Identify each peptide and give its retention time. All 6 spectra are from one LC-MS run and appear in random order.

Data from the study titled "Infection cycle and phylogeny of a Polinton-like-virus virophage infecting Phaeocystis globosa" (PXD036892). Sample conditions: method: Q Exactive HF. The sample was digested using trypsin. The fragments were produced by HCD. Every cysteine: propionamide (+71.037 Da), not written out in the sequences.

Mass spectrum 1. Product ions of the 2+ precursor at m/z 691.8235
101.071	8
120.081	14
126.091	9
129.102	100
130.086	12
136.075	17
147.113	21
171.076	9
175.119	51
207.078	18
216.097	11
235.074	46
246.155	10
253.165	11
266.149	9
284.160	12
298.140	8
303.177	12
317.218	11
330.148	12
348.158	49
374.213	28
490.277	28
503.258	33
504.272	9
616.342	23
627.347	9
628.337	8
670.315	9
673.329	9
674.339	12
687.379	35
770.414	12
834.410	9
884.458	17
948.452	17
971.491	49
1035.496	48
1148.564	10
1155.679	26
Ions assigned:
171.076: b2-CH4SO
175.119: y1
207.078: a2
235.074: b2
246.155: y2
284.160: b3-CH4SO
303.177: y3
330.148: b3-H2O
348.158: b3
374.213: y4
503.258: y5
616.342: y6
687.379: y7
770.414: y8-CH4SO
834.410: y8
884.458: y9-CH4SO
948.452: y9
971.491: y10-CH4SO
1035.496: y10
1148.564: y11
Best match: M(ox)SISNM(ox)AIEAGAR
Assignment confidence: near certain
Eluted at 34.5 min

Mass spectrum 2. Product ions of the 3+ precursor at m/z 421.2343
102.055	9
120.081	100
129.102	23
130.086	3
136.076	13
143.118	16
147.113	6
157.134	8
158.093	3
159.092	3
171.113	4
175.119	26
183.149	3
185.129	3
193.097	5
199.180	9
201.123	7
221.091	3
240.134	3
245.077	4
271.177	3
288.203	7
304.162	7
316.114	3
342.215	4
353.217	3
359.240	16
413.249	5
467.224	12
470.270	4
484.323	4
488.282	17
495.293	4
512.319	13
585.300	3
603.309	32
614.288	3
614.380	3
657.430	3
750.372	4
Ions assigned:
102.055: imm E
120.081: imm F
143.118: a2
157.134: internal AI-CO
158.093: y1-NH3
171.113: b2
175.119: y1
185.129: internal AI
245.077: internal DE
271.177: y2-NH3
288.203: y2
316.114: internal DEA
342.215: y3-NH3
359.240: y3
413.249: b4
470.270: y4-H2O
484.323: a5
488.282: y4
495.293: b5-NH3
512.319: b5
585.300: y5-H2O
603.309: y5
750.372: y6
Best match: GLKNVFDEAIR
Assignment confidence: near certain
Eluted at 78.0 min

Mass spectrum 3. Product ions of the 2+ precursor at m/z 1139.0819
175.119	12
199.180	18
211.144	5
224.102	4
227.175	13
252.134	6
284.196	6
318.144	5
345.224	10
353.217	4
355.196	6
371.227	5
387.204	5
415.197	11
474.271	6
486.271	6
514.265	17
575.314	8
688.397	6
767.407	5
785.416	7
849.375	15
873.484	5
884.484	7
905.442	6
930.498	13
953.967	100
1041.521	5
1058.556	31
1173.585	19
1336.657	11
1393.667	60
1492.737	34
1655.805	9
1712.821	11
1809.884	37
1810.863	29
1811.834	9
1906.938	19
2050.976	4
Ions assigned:
175.119: y1
199.180: a2
227.175: b2
252.134: internal PPG
284.196: b3
318.144: internal PGY
345.224: y3
353.217: b4-H2O
355.196: internal IGSP
371.227: b4
415.197: internal PPGY
474.271: y4
514.265: internal PPGYV
575.314: y5
688.397: y6
767.407: b8-H2O
785.416: b8
873.484: y8
884.484: b9
905.442: y17++
930.498: y9
953.967: y18++
1058.556: y10
1173.585: y11
1336.657: y12
1393.667: y13
1492.737: y14
1655.805: y15
1712.821: y16
1809.884: y17
1906.938: y18
2050.976: y20
Best match: LIGSPPGYVGYDQGGQLTEAVR
Assignment confidence: near certain
Eluted at 92.9 min

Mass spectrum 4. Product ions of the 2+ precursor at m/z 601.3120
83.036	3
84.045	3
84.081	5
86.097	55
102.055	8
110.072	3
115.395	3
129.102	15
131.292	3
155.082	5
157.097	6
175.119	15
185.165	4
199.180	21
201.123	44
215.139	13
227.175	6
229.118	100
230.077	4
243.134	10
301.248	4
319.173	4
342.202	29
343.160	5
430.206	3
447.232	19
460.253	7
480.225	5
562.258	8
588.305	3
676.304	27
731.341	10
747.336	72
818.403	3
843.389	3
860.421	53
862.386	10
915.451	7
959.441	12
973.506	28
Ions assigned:
84.045: imm E-H2O
86.097: imm L/I
102.055: imm E
175.119: y1
199.180: internal II-CO
201.123: a2
215.139: internal EI-CO
227.175: internal II
229.118: b2
230.077: internal ND
243.134: internal EI
319.173: y3
342.202: b3
430.206: y4-NH3
447.232: y4
562.258: y5
676.304: y6
747.336: y7
843.389: y8-NH3
860.421: y8
973.506: y9
Best match: VEIIANDQGSR
Assignment confidence: near certain
Eluted at 28.9 min

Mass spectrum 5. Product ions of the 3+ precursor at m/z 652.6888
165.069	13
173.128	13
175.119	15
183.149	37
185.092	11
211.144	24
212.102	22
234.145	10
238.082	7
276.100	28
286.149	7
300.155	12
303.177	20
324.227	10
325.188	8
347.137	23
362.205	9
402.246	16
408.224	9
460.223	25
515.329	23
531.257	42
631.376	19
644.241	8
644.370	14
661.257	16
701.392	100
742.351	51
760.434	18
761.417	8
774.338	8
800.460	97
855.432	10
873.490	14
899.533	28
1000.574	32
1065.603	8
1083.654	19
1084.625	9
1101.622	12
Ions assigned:
175.119: y1
212.102: b2-CH4SO
276.100: b2
286.149: y3-NH3
300.155: internal GEL
303.177: y3
325.188: internal PNL
347.137: b3
402.246: y4
460.223: b4
515.329: y5
531.257: b5
644.370: y6
701.392: y7
742.351: b7
800.460: y8
855.432: b8
899.533: y9
1000.574: y10
1101.622: y11
Best match: M(ox)QAIAPNLTTVVGELVGAR
Assignment confidence: near certain
Eluted at 133.5 min

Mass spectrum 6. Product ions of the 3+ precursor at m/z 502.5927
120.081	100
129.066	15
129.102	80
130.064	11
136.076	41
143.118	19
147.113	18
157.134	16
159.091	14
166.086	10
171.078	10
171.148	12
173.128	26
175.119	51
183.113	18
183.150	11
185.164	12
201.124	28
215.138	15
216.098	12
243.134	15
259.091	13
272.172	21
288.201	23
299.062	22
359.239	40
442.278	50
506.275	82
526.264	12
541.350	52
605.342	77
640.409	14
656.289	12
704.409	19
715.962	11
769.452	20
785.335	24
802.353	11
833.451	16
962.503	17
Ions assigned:
129.066: b2
175.119: y1
288.201: y2
359.239: y3
442.278: y4-CH4SO
506.275: y4
526.264: b6-H2O
605.342: y5
640.409: y6-CH4SO
656.289: b7-NH3
704.409: y6
769.452: y7-CH4SO
785.335: b8-NH3
802.353: b8
833.451: y7
962.503: y8
Best match: AGNTSLEEVVM(ox)ALR
Assignment confidence: near certain
Eluted at 125.2 min